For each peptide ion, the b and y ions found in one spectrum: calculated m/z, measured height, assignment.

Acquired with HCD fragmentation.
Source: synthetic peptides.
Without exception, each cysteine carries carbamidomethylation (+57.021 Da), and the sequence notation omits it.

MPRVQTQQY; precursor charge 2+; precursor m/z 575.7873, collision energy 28
182.081,31[y1]  229.101,1[b2]  306.668,3[b5++]  310.140,33[y2]
357.192,9[b6++]  385.202,10[b3]  421.221,27[b7++]  438.198,2[y3]
484.270,11[b4]  485.250,38[b8++]  510.267,3[y8++]  539.246,5[y4]
612.329,59[b5]  667.305,2[y5]  713.376,38[b6]  841.435,100[b7]
922.474,3[y7]  969.493,23[b8]  1019.527,11[y8]

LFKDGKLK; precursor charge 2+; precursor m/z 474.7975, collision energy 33
147.113,28[y1]  260.197,15[y2]  261.160,12[b2]  344.721,27[y6++]
388.292,4[y3]  389.255,2[b3]  418.255,45[y7++]  445.313,32[y4]
504.282,8[b4]  560.340,83[y5]  688.435,100[y6]  802.482,4[b7]
835.504,38[y7]

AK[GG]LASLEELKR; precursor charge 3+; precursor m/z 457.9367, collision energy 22
175.119,2[y1]  208.653,2[y3++]  273.174,3[y4++]  303.214,3[y2]
314.182,13[b2]  337.695,4[y5++]  394.237,3[y6++]  414.235,2[b7++]
416.298,5[y3]  427.266,6[b3]  437.753,12[y7++]  473.272,33[y8++]
498.303,2[b4]  529.814,100[y9++]  545.341,10[y4]  585.336,6[b5]
650.883,7[y10++]  674.383,9[y5]  698.420,4[b6]  787.467,1[y6]
827.462,2[b7]  874.499,3[y7]  945.536,1[y8]  956.505,2[b8]

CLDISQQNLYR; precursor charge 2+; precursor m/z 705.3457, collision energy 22
175.119,6[y1]  274.122,35[b2]  338.182,18[y2]  389.149,72[b3]
451.266,8[y3]  502.233,28[b4]  565.309,9[y4]  589.265,7[b5]
693.368,19[y5]  821.426,20[y6]  908.458,100[y7]  1021.543,22[y8]
1072.509,7[b9]  1136.569,67[y9]

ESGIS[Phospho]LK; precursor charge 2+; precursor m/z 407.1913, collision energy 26
147.113,41[y1]  217.082,5[b2]  260.197,22[y2]  270.643,4[y4++]
299.154,17[y5++]  342.670,22[y6++]  427.195,100[y3]  540.279,6[y4]
597.301,52[y5]  684.333,12[y6]

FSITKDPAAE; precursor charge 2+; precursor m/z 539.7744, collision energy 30
148.060,84[y1]  219.098,71[y2]  235.108,52[b2]  387.187,46[y4]
422.724,11[y8++]  430.729,9[b8++]  502.214,13[y5]  630.309,29[y6]
692.361,19[b6]  731.357,100[y7]  789.414,13[b7]  844.441,60[y8]
860.451,44[b8]  931.488,69[b9]

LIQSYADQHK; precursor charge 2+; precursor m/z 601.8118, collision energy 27
147.113,9[y1]  227.175,63[b2]  284.172,14[y2]  355.234,34[b3]
381.182,3[y6++]  412.230,17[y3]  424.698,3[y7++]  442.266,9[b4]
488.728,96[y8++]  527.257,19[y4]  545.270,40[y9++]  598.294,43[y5]
605.329,1[b5]  761.358,36[y6]  848.390,100[y7]  976.448,77[y8]
1056.511,3[b9]  1089.532,3[y9]

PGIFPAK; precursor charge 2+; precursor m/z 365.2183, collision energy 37
147.113,50[y1]  155.081,68[b2]  218.150,33[y2]  268.166,58[b3]
315.203,100[y3]  415.234,21[b4]  462.271,19[y4]  512.287,2[b5]
575.355,1[y5]  632.377,6[y6]

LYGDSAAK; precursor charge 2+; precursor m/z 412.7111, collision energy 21
147.113,1[y1]  277.155,19[b2]  356.169,3[y7++]  376.219,4[y4]
491.246,2[y5]  548.267,100[y6]  711.331,44[y7]

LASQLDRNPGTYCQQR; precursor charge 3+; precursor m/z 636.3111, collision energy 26
175.119,3[y1]  185.128,23[b2]  272.160,5[b3]  296.137,2[y4++]
303.178,1[y2]  377.669,5[y5++]  400.219,6[b4]  428.193,1[y6++]
431.236,5[y3]  449.741,5[b8++]  505.230,24[y8++]  526.778,5[b10++]
577.302,5[b11++]  591.267,14[y4]  640.302,8[y10++]  697.815,27[y11++]
754.357,49[y12++]  784.431,1[b7]  818.386,17[y13++]  855.378,14[y6]
861.902,100[y14++]  897.421,31[y15++]  898.474,24[b8]  912.399,7[y7]
1009.452,5[y8]  1052.548,2[b10]

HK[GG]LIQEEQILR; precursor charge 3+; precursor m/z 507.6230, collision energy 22
175.119,18[y1]  265.176,5[y4++]  288.203,33[y2]  303.690,17[b4++]
367.719,56[b5++]  380.204,6[b2]  394.219,8[y6++]  401.287,40[y3]
432.240,38[b6++]  458.248,22[y7++]  493.288,8[b3]  496.762,51[b7++]
529.346,77[y4]  560.791,22[b8++]  606.372,31[b4]  617.333,14[b9++]
658.388,59[y5]  673.875,7[b10++]  734.431,19[b5]  787.431,100[y6]
863.473,15[b6]  915.489,21[y7]  992.516,7[b7]

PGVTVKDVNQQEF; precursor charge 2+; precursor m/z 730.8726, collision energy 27
155.081,44[b2]  166.086,23[y1]  254.150,49[b3]  295.129,14[y2]
355.198,29[b4]  423.187,20[y3]  454.266,39[b5]  455.753,2[b9++]
519.783,30[b10++]  551.246,5[y4]  582.361,21[b6]  583.812,66[b11++]
648.333,100[b12++]  665.289,10[y5]  697.388,19[b7]  796.456,32[b8]
910.499,32[b9]  1007.479,22[y8]  1038.558,49[b10]  1106.548,13[y9]
1166.616,33[b11]  1207.595,22[y10]  1306.664,3[y11]  1363.685,8[y12]

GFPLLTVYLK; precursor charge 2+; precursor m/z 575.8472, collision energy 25
205.097,4[b2]  302.150,2[b3]  473.802,100[y8++]  623.376,4[y5]
736.460,9[y6]  849.544,4[y7]  946.597,13[y8]

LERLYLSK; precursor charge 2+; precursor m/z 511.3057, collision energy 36
147.113,46[y1]  234.145,60[y2]  243.134,7[b2]  338.195,2[b5++]
347.229,9[y3]  390.242,5[y6++]  399.235,27[b3]  454.764,1[y7++]
510.292,3[y4]  512.319,24[b4]  623.376,3[y5]  675.382,100[b5]
788.466,57[b6]  875.499,24[b7]  908.520,9[y7]